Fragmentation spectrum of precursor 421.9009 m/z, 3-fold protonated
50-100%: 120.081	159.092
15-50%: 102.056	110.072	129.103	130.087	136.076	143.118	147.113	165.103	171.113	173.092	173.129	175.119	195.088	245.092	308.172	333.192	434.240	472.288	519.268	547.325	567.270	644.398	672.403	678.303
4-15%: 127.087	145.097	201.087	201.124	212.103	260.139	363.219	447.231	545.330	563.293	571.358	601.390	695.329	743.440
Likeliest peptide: LGHPNPTITWK - confident, 99%
Modified residues: none
Molecular formula: C59H90N16O15
Calculated mass: 1262.6772 Da
Error: +2.9 ppm
Share of listed intensity explained: 37%
Cleavages seen: 7 of 10
Source protein: Deleted in malignant brain tumors 1 protein-like (LOC116299620, A0A6P8IDD0)
Order not shown by the fragments: L1-G2, P4-N5, P6-T7
Ions assigned: 159.092 immonium W; 110.072 immonium H; 171.113 b(2); 147.113 y(1); 129.103 y(1)-H2O; 308.172 b(3); 519.268 b(5); 434.240 y(3); 143.118 a(2); 333.192 y(2); 130.087 y(1)-NH3; 547.325 y(4); 260.139 b(5)²⁺

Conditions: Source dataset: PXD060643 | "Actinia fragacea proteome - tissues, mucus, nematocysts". Species sampled: Actinia fragacea. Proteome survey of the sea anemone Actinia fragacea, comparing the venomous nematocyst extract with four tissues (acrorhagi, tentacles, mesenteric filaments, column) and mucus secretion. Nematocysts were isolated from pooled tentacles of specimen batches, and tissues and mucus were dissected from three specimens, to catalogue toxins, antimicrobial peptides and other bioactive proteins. Experimental condition: extract: SDT buffer protein extract, trypsin digest. The digesting enzyme was trypsin. Spectra were recorded on Q Exactive HF using HCD fragmentation.